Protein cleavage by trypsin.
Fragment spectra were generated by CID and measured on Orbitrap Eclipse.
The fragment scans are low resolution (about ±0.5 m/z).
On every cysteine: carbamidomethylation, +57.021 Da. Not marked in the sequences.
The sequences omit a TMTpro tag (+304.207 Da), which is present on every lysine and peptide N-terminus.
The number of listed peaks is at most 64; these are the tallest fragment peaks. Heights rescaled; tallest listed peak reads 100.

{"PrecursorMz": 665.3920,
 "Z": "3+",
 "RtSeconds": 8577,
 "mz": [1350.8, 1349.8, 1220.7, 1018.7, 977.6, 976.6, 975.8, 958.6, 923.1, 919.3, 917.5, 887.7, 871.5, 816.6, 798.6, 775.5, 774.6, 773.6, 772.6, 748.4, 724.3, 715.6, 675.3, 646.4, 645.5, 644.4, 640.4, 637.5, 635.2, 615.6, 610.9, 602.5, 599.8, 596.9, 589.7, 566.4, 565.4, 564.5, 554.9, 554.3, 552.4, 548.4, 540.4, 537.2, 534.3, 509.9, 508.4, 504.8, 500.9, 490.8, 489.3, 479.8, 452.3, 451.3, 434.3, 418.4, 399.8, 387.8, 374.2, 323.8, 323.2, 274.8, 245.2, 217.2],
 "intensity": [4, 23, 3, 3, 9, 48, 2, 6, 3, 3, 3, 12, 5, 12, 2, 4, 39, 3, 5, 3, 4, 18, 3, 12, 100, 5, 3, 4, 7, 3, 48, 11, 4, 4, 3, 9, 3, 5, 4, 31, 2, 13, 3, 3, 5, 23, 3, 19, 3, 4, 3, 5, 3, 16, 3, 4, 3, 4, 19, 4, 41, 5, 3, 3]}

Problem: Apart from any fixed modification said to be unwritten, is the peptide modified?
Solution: Modifications to report: none.

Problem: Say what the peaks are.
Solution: y1+ +K 451.3, y2+ +P 548.4, y2++ 274.8, y3+ +P 645.5, y3++ 323.2, y4+ +E 774.6, y4++ 387.8, y6+ +PF 1018.7, y6++ 509.9, y8++ +TC 640.4, b1+ +I 418.4, b3+ +AI 602.5, b4+ +L 715.6, b5+ +T 816.6, b6+ +C 976.6, b8+ +PF 1220.7, b8++ 610.9, b9+ +E 1349.8, b11++ +PP 772.6, y1-NH3+ 434.3, b5-H2O+ 798.6, b6-H2O+ 958.6, b6-H2O++ 479.8, y1+ 13C 452.3, y3+ 13C 646.4, y4+ 13C 775.5, b6+ 13C 977.6, b9+ 13C 1350.8

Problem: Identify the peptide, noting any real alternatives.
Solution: IAILTCPFEPPK
How sure: 99%

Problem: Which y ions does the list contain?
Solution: y1, y2, y3, y4, y6 and y8.

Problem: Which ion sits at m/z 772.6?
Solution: The ion at m/z 772.6 is b11++, corresponding to the first 11 residues (IAILTCPFEPP), charge 2+.

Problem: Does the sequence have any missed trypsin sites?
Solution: There are none.

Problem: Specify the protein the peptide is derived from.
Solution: T-complex protein 1 subunit epsilon (CCT5, P48643), residues 248 to 259.